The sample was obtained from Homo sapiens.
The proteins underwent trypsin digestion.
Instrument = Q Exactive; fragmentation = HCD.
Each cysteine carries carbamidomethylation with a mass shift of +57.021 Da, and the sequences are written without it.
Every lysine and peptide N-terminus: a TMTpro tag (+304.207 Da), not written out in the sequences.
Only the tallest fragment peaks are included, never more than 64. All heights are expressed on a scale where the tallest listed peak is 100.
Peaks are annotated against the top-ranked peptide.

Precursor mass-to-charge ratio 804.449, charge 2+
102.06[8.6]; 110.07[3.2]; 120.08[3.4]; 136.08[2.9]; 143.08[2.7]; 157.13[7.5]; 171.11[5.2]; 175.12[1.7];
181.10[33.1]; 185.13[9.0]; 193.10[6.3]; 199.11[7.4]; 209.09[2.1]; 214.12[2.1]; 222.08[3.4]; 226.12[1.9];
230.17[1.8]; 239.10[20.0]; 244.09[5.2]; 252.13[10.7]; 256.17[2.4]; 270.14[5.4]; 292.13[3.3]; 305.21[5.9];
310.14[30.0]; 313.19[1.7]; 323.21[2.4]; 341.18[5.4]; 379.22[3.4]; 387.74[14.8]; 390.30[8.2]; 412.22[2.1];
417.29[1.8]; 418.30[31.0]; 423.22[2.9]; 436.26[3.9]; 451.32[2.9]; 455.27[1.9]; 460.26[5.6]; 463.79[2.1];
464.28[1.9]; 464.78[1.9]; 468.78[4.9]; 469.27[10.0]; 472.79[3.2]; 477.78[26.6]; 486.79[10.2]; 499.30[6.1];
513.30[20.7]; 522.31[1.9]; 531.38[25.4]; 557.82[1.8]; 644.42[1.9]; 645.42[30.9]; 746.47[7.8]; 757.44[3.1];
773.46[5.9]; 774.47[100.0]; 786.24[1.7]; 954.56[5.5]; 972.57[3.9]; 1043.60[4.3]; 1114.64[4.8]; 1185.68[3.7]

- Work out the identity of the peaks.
  239.10,y2
310.14,y3
423.22,y4
418.30,b1
531.38,b2
645.42,b3
774.47,b4
972.57,b6
1043.60,b7
1114.64,b8
1185.68,b9
292.13,y3-H2O
757.44,b4-NH3
954.56,b6-H2O
390.30,a1
746.47,a4
143.08,internal-AA
157.13,internal-AI-CO
171.11,internal-PT-CO
181.10,internal-PT-H2O
185.13,internal-AI
199.11,internal-PT
214.12,internal-AAA
244.09,internal-NE
252.13,internal-PTA-H2O
256.17,internal-AAI
270.14,internal-PTA
341.18,internal-PTAA
412.22,internal-PTAAA
102.06,Imm-E
136.08,Imm-Y
305.21,tag ion

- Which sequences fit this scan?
  IINEPTAAAIAYG 0.99

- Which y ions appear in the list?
  y2, y3 and y4.